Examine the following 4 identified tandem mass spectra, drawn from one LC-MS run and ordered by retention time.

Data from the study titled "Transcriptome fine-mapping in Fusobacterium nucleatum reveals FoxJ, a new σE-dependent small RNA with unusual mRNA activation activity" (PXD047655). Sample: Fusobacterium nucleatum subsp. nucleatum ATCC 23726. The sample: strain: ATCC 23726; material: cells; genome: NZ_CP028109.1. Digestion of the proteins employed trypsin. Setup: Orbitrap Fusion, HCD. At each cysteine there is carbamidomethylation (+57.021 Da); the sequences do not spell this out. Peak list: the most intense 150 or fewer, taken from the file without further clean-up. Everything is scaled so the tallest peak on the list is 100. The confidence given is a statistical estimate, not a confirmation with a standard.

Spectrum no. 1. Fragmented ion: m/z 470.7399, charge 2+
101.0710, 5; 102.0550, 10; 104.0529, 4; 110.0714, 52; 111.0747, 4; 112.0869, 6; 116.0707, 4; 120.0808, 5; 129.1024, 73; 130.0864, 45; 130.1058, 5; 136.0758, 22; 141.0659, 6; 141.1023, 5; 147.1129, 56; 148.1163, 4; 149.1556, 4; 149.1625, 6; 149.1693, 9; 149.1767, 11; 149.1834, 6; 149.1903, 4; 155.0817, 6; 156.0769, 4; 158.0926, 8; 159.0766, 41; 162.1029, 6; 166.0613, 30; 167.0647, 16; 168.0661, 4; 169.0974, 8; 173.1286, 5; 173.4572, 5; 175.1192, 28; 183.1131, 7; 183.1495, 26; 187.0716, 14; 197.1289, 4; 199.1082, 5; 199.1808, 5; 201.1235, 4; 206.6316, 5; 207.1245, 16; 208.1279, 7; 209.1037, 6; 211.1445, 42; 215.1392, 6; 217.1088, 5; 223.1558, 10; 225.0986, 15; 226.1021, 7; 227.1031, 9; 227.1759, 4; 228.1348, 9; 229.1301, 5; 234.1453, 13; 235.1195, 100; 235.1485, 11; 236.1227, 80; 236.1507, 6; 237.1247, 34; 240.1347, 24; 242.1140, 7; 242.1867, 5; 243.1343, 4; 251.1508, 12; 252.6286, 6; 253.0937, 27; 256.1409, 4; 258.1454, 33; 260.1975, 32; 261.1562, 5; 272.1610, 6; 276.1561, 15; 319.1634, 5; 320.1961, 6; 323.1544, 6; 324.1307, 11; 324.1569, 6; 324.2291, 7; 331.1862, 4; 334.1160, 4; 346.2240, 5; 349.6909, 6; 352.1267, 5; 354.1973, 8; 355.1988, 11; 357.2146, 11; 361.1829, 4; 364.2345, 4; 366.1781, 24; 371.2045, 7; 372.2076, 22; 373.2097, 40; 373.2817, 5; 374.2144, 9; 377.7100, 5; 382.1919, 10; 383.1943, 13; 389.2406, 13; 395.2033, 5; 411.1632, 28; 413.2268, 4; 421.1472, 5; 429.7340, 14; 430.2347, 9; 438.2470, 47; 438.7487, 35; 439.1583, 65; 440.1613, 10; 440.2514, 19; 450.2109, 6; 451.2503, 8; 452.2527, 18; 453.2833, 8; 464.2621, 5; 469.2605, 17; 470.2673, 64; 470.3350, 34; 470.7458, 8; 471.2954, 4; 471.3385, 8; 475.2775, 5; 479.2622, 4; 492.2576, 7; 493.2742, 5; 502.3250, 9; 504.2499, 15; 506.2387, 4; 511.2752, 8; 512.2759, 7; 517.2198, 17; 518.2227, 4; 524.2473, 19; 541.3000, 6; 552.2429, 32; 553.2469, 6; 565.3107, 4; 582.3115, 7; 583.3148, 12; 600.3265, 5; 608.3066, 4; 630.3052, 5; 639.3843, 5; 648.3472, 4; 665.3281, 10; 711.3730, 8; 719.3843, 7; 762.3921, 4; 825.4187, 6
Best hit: N(deam)ADHIIEK (0.99)
Molecular formula: C40H65N11O15
Ion assignments: [(102.0550, "imm E"), (110.0714, "imm H"), (111.0747, "imm H M+1"), (129.1024, "y1-H2O"), (130.0864, "y1-NH3"), (130.1058, "y1-H2O M+1"), (147.1129, "y1"), (148.1163, "y1 M+1"), (159.0766, "a2"), (187.0716, "b2"), (258.1454, "y2-H2O"), (276.1561, "y2"), (320.1961, "y5++"), (324.1307, "internal-ADH"), (364.2345, "internal-HII"), (366.1781, "internal-DHI"), (377.7100, "y6++"), (389.2406, "y3"), (411.1632, "a4"), (413.2268, "y7++"), (421.1472, "b4-H2O"), (439.1583, "b4"), (440.1613, "b4 M+1"), (479.2622, "internal-DHII"), (502.3250, "y4"), (524.2473, "a5"), (552.2429, "b5"), (553.2469, "b5 M+1"), (639.3843, "y5"), (665.3281, "b6")]

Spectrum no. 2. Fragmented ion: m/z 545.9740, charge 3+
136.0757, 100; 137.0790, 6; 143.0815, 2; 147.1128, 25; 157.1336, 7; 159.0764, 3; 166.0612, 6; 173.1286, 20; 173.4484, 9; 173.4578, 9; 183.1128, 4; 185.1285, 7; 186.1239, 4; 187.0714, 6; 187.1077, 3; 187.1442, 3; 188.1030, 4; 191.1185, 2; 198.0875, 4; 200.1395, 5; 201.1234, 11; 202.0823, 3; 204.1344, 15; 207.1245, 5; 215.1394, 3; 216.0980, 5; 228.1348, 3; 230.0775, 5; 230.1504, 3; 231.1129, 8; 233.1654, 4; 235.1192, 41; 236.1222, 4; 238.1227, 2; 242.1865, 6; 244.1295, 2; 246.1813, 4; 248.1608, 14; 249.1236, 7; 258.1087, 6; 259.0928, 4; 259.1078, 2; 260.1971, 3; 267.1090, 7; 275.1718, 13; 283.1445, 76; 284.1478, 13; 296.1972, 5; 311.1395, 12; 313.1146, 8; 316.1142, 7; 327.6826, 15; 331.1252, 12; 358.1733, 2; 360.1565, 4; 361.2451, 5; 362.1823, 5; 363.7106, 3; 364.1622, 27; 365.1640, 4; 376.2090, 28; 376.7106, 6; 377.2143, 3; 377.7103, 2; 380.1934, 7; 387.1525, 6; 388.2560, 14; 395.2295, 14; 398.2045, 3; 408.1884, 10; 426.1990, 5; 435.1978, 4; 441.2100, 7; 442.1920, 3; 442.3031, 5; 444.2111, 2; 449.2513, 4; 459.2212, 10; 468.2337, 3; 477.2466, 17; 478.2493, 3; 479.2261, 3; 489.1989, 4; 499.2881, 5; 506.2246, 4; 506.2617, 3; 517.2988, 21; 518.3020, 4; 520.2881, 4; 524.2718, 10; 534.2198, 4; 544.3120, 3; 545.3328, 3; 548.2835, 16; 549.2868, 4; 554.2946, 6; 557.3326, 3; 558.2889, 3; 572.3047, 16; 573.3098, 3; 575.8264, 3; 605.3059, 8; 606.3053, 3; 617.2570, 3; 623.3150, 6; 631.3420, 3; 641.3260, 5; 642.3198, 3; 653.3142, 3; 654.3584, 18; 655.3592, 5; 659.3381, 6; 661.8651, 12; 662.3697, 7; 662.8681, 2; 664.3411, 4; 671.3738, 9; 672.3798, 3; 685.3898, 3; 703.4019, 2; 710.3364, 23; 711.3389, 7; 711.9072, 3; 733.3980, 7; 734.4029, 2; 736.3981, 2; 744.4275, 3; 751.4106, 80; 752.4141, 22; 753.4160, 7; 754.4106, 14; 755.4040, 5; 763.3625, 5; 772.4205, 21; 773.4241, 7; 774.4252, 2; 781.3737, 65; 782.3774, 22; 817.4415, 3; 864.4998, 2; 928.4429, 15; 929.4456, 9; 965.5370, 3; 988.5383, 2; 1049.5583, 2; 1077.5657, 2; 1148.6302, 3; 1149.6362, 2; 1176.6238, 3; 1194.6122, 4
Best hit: ISLKN(deam)NTIPHEIAGK (0.90) / ISLKNN(deam)TIPHEIAGK (0.10)
Molecular formula: C72H122N20O23
Ion assignments, taking the likeliest candidate: [(147.1128, "y1"), (173.1286, "a2"), (183.1128, "b2-H2O"), (186.1239, "y2-H2O"), (187.1077, "y2-NH3"), (201.1234, "b2"), (204.1344, "y2"), (275.1718, "y3"), (296.1972, "b3-H2O"), (313.1146, "internal-N(deam)NT-H2O"), (327.6826, "y6++"), (331.1252, "internal-N(deam)NT"), (358.1733, "internal-KN(deam)N"), (362.1823, "internal-HEI-H2O"), (364.1622, "internal-PHE"), (365.1640, "internal-PHE M+1"), (376.2090, "y7++"), (376.7106, "y7++ M+1"), (377.2143, "y7++ M+2"), (380.1934, "internal-HEI"), (388.2560, "y4"), (442.3031, "b4"), (444.2111, "internal-N(deam)NTI"), (449.2513, "internal-TIPH"), (459.2212, "internal-KN(deam)NT"), (477.2466, "internal-IPHE"), (478.2493, "internal-IPHE M+1"), (499.2881, "y5-H2O"), (517.2988, "y5"), (518.3020, "y5 M+1"), (548.2835, "internal-PHEIA"), (549.2868, "internal-PHEIA M+1"), (557.3326, "b5"), (605.3059, "internal-PHEIAG"), (606.3053, "internal-PHEIAG M+1"), (654.3584, "y6"), (655.3592, "y6 M+1"), (671.3738, "b6"), (672.3798, "b6 M+1"), (733.3980, "y7-H2O"), (734.4029, "y7-H2O M+1"), (736.3981, "b14-H2O++"), (744.4275, "a7"), (751.4106, "y7"), (752.4141, "y7 M+1"), (753.4160, "y7 M+2"), (754.4106, "b7-H2O"), (772.4205, "b7"), (773.4241, "b7 M+1"), (774.4252, "b7 M+2"), (864.4998, "y8"), (965.5370, "y9"), (1194.6122, "y11")]

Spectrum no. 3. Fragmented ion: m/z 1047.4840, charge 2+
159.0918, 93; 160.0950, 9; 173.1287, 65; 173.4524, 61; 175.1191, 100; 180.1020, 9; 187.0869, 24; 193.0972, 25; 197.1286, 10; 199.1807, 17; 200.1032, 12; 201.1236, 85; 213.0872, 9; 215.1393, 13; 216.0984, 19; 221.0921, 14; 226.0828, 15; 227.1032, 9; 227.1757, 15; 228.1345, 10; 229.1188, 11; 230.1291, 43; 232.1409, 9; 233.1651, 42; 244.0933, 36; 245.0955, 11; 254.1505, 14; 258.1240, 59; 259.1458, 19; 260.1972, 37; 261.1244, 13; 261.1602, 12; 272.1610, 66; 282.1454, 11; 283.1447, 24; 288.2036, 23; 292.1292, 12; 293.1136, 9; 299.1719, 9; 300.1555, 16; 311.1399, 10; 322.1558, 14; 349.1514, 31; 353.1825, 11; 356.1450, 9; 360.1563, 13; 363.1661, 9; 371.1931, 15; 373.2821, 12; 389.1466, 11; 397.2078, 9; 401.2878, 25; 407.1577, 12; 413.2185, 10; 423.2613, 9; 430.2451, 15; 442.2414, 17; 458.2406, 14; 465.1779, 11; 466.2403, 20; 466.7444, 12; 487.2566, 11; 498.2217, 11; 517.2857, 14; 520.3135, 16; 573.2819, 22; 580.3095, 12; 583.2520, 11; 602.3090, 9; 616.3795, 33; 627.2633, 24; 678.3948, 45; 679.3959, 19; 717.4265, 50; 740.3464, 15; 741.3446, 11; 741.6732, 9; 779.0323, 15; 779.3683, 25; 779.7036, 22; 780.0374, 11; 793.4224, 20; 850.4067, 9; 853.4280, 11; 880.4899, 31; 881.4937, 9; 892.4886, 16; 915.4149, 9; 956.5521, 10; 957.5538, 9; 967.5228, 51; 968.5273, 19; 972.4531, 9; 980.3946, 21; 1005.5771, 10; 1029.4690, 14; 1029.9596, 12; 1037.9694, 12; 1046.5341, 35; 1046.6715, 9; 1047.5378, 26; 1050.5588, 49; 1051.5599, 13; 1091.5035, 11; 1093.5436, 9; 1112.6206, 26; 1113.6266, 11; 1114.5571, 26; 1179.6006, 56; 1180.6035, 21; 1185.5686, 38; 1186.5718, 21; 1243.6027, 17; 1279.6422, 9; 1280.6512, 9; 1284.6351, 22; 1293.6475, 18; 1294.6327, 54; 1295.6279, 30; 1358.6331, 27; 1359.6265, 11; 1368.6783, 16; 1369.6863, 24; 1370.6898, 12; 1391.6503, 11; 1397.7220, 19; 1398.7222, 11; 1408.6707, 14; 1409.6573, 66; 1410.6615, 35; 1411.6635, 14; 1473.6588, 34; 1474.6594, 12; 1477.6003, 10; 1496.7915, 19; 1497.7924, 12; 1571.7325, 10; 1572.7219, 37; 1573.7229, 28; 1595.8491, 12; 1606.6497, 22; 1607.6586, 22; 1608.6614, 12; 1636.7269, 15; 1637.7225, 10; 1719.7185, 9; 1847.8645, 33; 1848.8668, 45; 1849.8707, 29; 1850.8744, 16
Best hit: TVAWYDN(deam)EM(ox)SYTSQLIR (0.99)
Molecular formula: C92H136N22O32S
Ion assignments: [(159.0918, "imm W"), (160.0950, "imm W M+1"), (173.1287, "a2"), (175.1191, "y1"), (201.1236, "b2"), (254.1505, "b3-H2O"), (272.1610, "b3"), (288.2036, "y2"), (401.2878, "y3"), (430.2451, "a4"), (458.2406, "b4"), (465.1779, "internal-WYD"), (616.3795, "y5"), (717.4265, "y6"), (880.4899, "y7"), (881.4937, "y7 M+1"), (967.5228, "y8"), (968.5273, "y8 M+1"), (980.3946, "b8"), (1050.5588, "y9-CH4SO"), (1051.5599, "y9-CH4SO M+1"), (1114.5571, "y9"), (1179.6006, "y10-CH4SO"), (1180.6035, "y10-CH4SO M+1"), (1243.6027, "y10"), (1294.6327, "y11-CH4SO"), (1295.6279, "y11-CH4SO M+1"), (1358.6331, "y11"), (1359.6265, "y11 M+1"), (1409.6573, "y12-CH4SO"), (1410.6615, "y12-CH4SO M+1"), (1411.6635, "y12-CH4SO M+2"), (1473.6588, "y12"), (1474.6594, "y12 M+1"), (1572.7219, "y13-CH4SO"), (1573.7229, "y13-CH4SO M+1"), (1636.7269, "y13"), (1637.7225, "y13 M+1")]

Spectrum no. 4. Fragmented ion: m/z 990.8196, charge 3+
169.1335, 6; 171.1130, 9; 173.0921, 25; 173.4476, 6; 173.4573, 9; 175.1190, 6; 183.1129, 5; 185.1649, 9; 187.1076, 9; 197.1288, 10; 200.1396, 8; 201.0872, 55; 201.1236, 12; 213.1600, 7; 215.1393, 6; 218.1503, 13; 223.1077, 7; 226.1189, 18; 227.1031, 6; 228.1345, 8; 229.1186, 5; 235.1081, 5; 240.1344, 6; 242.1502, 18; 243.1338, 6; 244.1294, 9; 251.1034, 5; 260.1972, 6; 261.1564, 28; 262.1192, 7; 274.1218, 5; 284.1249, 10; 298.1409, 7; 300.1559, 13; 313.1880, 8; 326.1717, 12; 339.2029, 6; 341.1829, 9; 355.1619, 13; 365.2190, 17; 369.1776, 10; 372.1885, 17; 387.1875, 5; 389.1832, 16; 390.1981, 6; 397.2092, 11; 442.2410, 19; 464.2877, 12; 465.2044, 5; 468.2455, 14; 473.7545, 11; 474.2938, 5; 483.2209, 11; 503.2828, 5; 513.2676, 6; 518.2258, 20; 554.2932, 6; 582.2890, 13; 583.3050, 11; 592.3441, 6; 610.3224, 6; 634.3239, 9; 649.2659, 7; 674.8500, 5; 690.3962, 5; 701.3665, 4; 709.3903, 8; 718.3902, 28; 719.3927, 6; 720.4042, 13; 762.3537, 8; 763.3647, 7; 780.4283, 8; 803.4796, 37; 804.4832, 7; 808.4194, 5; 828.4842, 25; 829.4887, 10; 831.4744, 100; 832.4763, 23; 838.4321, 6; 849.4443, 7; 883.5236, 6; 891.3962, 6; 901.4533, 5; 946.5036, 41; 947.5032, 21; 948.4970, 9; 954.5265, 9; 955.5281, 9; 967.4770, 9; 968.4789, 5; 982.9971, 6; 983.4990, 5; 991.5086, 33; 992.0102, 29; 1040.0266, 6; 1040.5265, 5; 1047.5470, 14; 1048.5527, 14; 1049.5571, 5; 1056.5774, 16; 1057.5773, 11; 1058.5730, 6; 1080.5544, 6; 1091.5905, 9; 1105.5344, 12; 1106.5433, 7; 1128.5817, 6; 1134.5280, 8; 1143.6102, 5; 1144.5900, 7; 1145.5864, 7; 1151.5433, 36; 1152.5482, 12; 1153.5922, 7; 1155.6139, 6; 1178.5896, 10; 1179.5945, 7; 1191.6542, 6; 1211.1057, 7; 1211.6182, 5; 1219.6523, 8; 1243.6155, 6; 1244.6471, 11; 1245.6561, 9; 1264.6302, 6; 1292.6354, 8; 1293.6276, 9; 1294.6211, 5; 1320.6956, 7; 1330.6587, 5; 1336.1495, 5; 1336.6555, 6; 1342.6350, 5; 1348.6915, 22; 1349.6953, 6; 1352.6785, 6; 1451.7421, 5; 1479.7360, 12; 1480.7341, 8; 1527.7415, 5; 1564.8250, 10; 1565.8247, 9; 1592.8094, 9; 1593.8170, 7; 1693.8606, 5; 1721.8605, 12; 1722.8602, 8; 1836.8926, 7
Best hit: AEVSYDNLGRPQISFN(deam)MTPEGAQVFAK (0.90)
Molecular formula: C131H200N34O43S
Ion assignments: [(173.0921, "a2"), (183.1129, "y3++"), (200.1396, "y2-H2O"), (201.0872, "b2"), (201.1236, "y2-NH3"), (218.1503, "y2"), (284.1249, "internal-PEG"), (300.1559, "b3"), (339.2029, "internal-PQI"), (355.1619, "internal-PEGA"), (365.2190, "y3"), (369.1776, "b4-H2O"), (387.1875, "b4"), (464.2877, "y4"), (473.7545, "y9++"), (483.2209, "internal-PEGAQ"), (582.2890, "internal-PEGAQV"), (592.3441, "y5"), (720.4042, "y7"), (849.4443, "y8"), (946.5036, "y9"), (947.5032, "y9 M+1"), (1040.0266, "y19++"), (1040.5265, "y19++ M+1"), (1047.5470, "y10"), (1048.5527, "y10 M+1"), (1049.5571, "y10 M+2"), (1105.5344, "b10"), (1106.5433, "b10 M+1"), (1144.5900, "y21-H2O++"), (1153.5922, "y21++"), (1178.5896, "y11"), (1179.5945, "y11 M+1"), (1211.1057, "y22++"), (1292.6354, "y23++"), (1293.6276, "y12"), (1294.6211, "y12 M+1"), (1330.6587, "b12"), (1336.1495, "y24++"), (1336.6555, "y24++ M+1")]